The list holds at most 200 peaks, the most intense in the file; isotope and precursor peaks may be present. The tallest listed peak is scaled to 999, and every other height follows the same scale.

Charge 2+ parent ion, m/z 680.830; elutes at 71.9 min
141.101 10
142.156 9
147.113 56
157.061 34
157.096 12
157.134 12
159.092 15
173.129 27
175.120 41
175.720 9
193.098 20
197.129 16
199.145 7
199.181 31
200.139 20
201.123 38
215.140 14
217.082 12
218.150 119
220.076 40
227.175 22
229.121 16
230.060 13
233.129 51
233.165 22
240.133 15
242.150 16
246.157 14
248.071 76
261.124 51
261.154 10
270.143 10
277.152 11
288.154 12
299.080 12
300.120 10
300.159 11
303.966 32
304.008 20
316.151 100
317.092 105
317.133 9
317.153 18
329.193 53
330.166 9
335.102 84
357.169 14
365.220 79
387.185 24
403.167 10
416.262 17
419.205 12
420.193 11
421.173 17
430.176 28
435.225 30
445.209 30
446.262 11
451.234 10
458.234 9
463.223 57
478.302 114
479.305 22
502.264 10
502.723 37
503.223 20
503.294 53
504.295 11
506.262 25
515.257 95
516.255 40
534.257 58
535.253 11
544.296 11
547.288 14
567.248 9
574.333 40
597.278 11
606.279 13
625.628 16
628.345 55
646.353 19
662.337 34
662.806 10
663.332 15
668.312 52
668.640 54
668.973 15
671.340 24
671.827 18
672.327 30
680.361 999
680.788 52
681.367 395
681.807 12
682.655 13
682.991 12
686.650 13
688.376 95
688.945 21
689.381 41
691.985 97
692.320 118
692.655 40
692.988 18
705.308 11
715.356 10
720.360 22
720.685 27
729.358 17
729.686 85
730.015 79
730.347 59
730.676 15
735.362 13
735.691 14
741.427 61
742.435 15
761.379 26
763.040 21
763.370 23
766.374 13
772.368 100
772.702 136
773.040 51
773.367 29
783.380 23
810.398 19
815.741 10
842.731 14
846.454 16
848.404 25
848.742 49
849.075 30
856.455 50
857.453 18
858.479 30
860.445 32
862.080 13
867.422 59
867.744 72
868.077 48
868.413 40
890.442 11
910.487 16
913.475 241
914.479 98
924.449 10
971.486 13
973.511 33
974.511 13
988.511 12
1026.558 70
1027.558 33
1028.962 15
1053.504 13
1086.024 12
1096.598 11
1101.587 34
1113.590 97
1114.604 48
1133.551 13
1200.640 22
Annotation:
175.120: y1 +R
329.193: y3 +GP
458.234: y4 +E
515.257: y5 +G
628.345: y6 +L
741.427: y7 +L
856.455: y8 +D
913.475: y9 +G
1026.558: y10 +L
1113.590: y11 +S
248.071: b2 +C[Carbamidomethyl]S
335.102: b3 +S
230.060: b2-H2O
317.092: b3-H2O
430.176: b4-H2O
220.076: a2
671.827: prec-H2O 2+
270.143: int SSL-H2O
288.154: int SSL
742.435: y7 iso1
857.453: y8 iso1
914.479: y9 iso1
1027.558: y10 iso1
Best candidate: C[Carbamidomethyl]SSLGDLLGEGPR [high]
Formula: C55H93N17O21S
Theoretical neutral mass: 1359.6453 Da
Matched intensity: 20%
Cleavages seen: 10 of 12
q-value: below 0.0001
Protein match: Pleckstrin homology domain-containing family O member 2 (PLEKHO2, Q32LQ1)
Residues: 397-409
Taxon: Bos taurus

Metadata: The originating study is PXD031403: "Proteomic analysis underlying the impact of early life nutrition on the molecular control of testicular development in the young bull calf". Species of origin: Bos taurus. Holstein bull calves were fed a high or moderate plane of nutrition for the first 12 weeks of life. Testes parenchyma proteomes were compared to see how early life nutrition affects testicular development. The sample: material: testes parenchyma. The enzyme used for digestion was trypsin. The peptide ions were fragmented by HCD; the mass spectrometer was Q Exactive.